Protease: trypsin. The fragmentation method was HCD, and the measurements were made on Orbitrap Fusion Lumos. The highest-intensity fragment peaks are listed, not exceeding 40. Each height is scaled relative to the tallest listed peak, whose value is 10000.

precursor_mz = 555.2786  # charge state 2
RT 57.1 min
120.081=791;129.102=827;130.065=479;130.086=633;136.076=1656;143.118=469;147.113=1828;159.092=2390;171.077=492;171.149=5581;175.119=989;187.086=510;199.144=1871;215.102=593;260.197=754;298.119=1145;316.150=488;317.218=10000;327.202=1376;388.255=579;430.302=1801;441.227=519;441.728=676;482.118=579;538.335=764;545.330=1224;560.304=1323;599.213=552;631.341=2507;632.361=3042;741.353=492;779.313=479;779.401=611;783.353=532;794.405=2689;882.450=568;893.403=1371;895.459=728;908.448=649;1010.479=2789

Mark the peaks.
147.113 → y1 +K
260.197 → y2 +L
317.218 → y3 +G
430.302 → y4 +L
545.330 → y5 +D
632.361 → y6 +S
783.353 → y7 +C[+47.9847]
1010.479 → y9 +VQ
199.144 → b2 +VV
327.202 → b3 +Q
129.102 → y1-H2O
130.086 → y1-NH3
893.403 → y8-H2O
171.149 → a2
316.150 → int(SDL)
482.118 → int(QC[+47.9847]SD)

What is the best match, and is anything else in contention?
VVQC[+47.9847]SDLGLK (highly likely)

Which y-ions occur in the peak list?
y1, y2, y3, y4, y5, y6, y7 and y9.